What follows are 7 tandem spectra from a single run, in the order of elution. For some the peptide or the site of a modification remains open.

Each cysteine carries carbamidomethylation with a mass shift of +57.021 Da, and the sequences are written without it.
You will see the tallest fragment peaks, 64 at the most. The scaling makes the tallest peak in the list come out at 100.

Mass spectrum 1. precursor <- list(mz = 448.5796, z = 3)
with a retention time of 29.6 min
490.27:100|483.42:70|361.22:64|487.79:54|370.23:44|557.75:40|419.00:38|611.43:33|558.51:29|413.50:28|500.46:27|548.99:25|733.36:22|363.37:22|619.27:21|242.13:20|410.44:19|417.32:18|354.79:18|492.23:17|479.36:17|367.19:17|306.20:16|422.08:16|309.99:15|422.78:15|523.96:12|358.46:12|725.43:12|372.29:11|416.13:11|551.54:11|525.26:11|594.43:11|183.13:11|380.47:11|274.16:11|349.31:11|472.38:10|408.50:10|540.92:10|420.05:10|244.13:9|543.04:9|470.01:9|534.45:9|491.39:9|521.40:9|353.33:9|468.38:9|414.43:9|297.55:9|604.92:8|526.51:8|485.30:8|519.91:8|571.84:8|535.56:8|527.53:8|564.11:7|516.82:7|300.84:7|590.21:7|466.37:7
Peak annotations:
y2 274.16
y3 361.22
y4 490.27
y5 619.27
y6 733.36
y6++ 367.19
y8++ 487.79
b3 370.23
b4 483.42
b5 611.43
b5++ 306.20
b6 725.43
b6++ 363.37
b8++ 492.23
b4-NH3 466.37
b2 or b4++ 242.13
y4 isotope 491.39
Possible identities:
#1 KLQLQNQ[Deamidated]ESVR | secure, 98%

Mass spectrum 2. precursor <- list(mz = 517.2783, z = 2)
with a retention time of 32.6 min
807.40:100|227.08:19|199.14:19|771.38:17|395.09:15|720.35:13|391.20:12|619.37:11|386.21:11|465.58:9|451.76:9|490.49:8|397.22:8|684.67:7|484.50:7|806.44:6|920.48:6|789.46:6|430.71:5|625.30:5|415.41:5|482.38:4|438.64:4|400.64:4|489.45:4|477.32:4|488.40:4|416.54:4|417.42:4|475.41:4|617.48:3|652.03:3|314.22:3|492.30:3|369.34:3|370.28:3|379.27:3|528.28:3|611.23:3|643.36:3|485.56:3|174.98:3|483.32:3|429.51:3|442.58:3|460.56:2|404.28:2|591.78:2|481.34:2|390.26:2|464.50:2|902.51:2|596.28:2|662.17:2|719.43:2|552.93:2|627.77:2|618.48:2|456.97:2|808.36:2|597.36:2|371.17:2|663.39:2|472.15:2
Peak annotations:
y3 391.20
y5 619.37
y6 720.35
y7 807.40
y8 920.48
b2 227.08
b3 314.22
b4 415.41
b5 528.28
b6 643.36
y7-H2O 789.46
y8-H2O 902.51
y8-H2O++ 451.76
b4-H2O 397.22
b6-H2O 625.30
a2 199.14
y7 isotope 808.36
Possible identities:
#1 ILSTIDSQ[Deamidated]R | secure, 98%

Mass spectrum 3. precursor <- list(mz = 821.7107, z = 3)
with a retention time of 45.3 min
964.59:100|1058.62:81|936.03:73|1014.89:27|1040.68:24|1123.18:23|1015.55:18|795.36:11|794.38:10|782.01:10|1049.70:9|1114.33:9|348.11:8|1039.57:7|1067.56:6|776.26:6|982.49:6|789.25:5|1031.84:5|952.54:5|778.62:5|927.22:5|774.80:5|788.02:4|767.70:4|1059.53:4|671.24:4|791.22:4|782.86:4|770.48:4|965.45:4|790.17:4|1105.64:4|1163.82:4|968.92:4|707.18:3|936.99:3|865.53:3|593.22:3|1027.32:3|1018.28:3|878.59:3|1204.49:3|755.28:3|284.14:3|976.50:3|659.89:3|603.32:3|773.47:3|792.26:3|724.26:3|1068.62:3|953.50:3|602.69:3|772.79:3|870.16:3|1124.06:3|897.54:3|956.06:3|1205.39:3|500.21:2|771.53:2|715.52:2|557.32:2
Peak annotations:
y7 794.38
y8 865.53
y10 1067.56
y11 1204.49
y17++ 936.03
y18++ 964.59
y19++ 1014.89
y20++ 1058.62
y21++ 1123.18
b3 348.11
b6 593.22
y21-H2O++ 1114.33
y20-H2O++ or y10-H2O 1049.70
y10 isotope 1068.62
y11 isotope 1205.39
Possible identities:
#1 M[Oxidation]AESTGPEPTQ[Deamidated]LHDSASFAQVSR | uncertain, 60%

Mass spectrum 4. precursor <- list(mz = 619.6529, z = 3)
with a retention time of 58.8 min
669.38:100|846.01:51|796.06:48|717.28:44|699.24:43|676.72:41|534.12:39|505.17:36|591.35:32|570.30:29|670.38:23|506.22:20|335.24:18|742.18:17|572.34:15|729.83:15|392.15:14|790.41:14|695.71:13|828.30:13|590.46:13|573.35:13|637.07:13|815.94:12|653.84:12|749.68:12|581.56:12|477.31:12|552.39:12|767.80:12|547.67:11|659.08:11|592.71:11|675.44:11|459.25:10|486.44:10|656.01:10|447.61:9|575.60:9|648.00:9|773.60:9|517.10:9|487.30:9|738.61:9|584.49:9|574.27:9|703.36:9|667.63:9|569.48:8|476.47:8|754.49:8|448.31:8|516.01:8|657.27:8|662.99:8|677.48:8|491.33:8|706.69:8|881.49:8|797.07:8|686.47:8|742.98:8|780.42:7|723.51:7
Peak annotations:
y6 572.34
y7 669.38
y10++ 476.47
y11++ 534.12
y12++ 591.35
y14++ 676.72
b3 392.15
b4 505.17
b6 675.44
y8-NH3 780.42
a4 477.31
b7 or y16++ 790.41
y7 isotope 670.38
Possible identities:
#1 IYDILGDDGPQPPSAAVK with an M+1 precursor | secure, 99%

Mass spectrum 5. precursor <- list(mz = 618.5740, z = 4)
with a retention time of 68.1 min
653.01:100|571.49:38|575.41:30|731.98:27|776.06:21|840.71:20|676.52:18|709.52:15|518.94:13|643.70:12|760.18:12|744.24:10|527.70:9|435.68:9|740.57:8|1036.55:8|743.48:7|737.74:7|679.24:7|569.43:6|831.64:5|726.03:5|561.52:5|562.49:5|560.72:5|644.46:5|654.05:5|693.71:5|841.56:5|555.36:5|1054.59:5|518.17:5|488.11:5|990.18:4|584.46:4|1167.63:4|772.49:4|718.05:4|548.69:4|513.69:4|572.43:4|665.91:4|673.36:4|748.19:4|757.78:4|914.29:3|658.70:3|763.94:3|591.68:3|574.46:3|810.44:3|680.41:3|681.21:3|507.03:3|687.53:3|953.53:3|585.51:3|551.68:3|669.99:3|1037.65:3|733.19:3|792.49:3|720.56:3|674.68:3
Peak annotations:
y6 518.17
y8 744.24
y12++ 571.49
y13++ 653.01
y13+++ 435.68
y14++ 709.52
y15++ 760.18
b8 953.53
b9 1054.59
b9++ 527.70
b10 1167.63
b9-H2O 1036.55
b9-H2O isotope 1037.65
Possible identities:
#1 DPAELTYYTLYN[Deamidated]GKPLLGTAAAK | probable, 85%

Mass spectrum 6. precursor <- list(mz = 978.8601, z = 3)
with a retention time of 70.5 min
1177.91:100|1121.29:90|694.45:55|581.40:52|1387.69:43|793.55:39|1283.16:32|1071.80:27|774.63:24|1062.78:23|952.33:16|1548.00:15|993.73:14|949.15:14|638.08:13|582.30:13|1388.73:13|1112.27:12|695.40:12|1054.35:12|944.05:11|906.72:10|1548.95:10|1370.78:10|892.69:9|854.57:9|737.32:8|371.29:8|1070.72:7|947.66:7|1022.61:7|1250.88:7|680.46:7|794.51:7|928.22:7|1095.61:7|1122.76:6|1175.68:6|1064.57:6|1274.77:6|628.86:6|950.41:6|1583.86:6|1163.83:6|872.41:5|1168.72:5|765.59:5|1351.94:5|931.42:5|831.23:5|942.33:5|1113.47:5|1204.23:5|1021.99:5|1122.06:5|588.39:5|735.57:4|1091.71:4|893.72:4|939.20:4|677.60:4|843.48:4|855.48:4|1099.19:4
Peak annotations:
y3 371.29
y5 581.40
y6 694.45
y7 793.55
y8 892.69
y9 993.73
y10 1122.76
y11 1250.88
y12 1351.94
y14 1548.00
y14++ 774.63
y15++ 831.23
b10 1064.57
b11 1175.68
b11++ 588.39
b12++ 638.08
b13 1387.69
b15 1583.86
b19++ 1021.99
b20++ 1071.80
b21++ 1121.29
b22++ 1177.91
b24++ 1283.16
y14-H2O++ 765.59
b20-H2O++ 1062.78
b21-H2O++ 1112.27
b22-H2O++ 1168.72
y5 isotope 582.30
y6 isotope 695.40
y7 isotope 794.51
y8 isotope 893.72
b13 isotope 1388.73
y14 isotope 1548.95
Possible identities:
#1 QHLGQQGADEE[Dehydrated]VIPVTQETVVLPIPVR | uncertain, 55%
#2 QHLGQQGADE[Dehydrated]EVIPVTQETVVLPIPVR | outside chance, 15%
#3 QHLGQQGAD[Dehydrated]EEVIPVTQETVVLPIPVR | outside chance, 15%
Localization is not certain.

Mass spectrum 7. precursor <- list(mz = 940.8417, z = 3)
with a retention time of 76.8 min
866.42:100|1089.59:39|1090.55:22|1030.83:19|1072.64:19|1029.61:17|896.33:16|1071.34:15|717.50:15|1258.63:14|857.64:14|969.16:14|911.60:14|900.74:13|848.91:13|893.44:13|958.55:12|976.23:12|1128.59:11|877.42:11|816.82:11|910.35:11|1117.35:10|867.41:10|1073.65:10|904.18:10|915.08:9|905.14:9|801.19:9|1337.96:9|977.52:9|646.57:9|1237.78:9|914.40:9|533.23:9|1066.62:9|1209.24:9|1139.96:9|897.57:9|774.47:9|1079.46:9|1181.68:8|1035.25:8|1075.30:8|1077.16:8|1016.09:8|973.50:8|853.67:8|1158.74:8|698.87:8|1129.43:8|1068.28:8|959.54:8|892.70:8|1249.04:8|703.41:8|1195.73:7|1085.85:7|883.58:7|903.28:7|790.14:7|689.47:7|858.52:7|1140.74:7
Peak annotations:
y5 533.23
y6 646.57
y7 717.50
y11 1158.74
y16++ 866.42
y20++ 1066.62
y21++ 1117.35
b6 689.47
b8 877.42
b10 1089.59
b16++ 896.33
b23++ 1237.78
b25++ 1337.96
b9-H2O 958.55
b10-NH3 1072.64
b10-NH3 isotope 1073.65
b10 isotope 1090.55
Possible identities:
#1 NVNFLTSTVIPEFVTQVN[Deamidated]VALDALSK | outside chance, 30%
#2 NVNFLTSTVIPEFVTQ[Deamidated]VNVALDALSK | outside chance, 25%
#3 NVNFLTSTVIPEFVTQVNVALDALSK with an M+1 precursor | outside chance, 15%

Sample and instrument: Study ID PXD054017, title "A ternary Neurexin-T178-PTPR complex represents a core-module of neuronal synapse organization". Species listed for the study: Mus musculus and Rattus norvegicus. Recorded for this sample: material: brain membrane fraction; treatment: affinity purification with anti-NRX1A; method: Orbitrap Elite, CID top10. Digestion protease: trypsin. Frag. method: CID. Low-resolution MS/MS; allow 0.5 m/z on fragment masses.